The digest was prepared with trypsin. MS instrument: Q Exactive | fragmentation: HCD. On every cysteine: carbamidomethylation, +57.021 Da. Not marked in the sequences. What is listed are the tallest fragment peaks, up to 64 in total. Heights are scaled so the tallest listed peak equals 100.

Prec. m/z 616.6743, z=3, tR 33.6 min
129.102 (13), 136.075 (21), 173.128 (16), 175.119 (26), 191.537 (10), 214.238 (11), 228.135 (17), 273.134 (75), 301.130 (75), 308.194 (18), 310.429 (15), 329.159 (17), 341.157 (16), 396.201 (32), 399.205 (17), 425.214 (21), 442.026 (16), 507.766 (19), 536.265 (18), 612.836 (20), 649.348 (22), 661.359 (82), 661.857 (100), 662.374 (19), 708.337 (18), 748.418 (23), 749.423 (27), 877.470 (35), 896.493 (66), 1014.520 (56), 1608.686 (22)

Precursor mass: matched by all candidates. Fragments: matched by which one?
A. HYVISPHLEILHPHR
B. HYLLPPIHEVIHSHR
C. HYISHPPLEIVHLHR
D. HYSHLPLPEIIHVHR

B, sequence HYLLPPIHEVIHSHR. Matched b and y ions: 2 for A, 11 for B, 2 for C and 2 for D.

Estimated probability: 99%
Marked peaks:
| m/z | ion |
|---|---|
| 136.075 | Imm-Y |
| 175.119 | y1 |
| 273.134 | a2 |
| 301.130 | b2 |
| 396.201 | b3-H2O |
| 399.205 | y3 |
| 507.766 | y8++ |
| 536.265 | y4 |
| 612.836 | y10++ |
| 649.348 | y5 |
| 661.359 | y11++ |
| 661.857 | y11++ isotope |
| 748.418 | y6 |
| 877.470 | y7 |
| 1014.520 | y8 |